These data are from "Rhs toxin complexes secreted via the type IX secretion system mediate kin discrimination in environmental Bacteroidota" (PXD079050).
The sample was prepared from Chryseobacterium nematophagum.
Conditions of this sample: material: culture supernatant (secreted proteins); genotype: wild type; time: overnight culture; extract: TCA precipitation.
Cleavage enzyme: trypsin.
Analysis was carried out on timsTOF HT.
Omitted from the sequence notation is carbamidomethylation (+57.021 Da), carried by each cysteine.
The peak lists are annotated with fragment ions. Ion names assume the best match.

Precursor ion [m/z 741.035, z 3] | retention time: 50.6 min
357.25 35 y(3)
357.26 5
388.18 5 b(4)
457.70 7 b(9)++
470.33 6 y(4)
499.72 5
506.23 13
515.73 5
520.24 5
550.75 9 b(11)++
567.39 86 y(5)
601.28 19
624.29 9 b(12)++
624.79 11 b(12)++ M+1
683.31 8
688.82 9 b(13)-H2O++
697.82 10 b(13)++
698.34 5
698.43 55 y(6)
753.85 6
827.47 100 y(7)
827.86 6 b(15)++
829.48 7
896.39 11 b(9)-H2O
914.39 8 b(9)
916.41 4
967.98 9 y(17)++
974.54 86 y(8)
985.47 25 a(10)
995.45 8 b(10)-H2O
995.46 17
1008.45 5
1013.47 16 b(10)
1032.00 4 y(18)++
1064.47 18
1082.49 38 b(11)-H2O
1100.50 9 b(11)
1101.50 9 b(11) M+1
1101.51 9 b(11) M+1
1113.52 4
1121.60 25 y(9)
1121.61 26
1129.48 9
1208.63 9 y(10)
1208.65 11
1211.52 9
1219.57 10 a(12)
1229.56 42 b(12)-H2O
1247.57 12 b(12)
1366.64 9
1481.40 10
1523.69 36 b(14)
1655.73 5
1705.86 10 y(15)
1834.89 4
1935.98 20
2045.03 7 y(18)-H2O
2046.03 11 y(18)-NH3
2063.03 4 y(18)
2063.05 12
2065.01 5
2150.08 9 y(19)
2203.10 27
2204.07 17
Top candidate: ASQTQSHSSVSFFEMPLPIK (confidence 99%)
Molecular formula: C99H153N25O31S
Monoisotopic mass: 2220.0885 Da
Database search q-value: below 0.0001
Protein: Aminopeptidase N (D1632_13225, A0A3M7L965)
Position in protein: 491-510
Taxon: Chryseobacterium nematophagum
Neutral mass: 2220.083 Da